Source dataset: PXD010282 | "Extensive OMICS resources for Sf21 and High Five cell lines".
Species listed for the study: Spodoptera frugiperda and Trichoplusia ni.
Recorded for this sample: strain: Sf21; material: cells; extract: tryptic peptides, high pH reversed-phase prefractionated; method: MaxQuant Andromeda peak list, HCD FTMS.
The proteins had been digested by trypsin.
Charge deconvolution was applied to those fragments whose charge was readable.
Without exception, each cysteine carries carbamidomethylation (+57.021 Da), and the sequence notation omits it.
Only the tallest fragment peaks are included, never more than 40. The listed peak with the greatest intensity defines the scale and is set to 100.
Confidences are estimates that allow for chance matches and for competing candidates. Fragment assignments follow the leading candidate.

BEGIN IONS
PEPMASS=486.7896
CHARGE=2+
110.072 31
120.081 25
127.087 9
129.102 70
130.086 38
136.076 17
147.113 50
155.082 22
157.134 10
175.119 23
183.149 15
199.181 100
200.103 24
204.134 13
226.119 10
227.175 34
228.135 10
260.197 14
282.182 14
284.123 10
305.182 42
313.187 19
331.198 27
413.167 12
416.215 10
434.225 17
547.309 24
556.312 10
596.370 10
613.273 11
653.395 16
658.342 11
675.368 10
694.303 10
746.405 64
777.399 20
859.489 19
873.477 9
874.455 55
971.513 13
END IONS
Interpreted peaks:
147.113: y1 +K
204.134: y2 +G
305.182: y3 +T
434.225: y4 +E
547.309: y5 +L
675.368: y6 +Q
746.405: y7 +A
859.489: y8 +L
227.175: b2 +IL
129.102: y1-H2O
130.086: y1-NH3
416.215: y4-H2O
658.342: y6-NH3
199.181: a2
200.103: int. AQ
313.187: int. LAQ
Peptide candidates:
1. ILAQLETGK: firm
Monoisotopic mass: 971.5651 Da; Precursor error: -0.5 ppm; Intensity explained: 57%; Backbone bonds with an ion: 8 of 8; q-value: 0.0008; Precursor neutral mass: 971.565 Da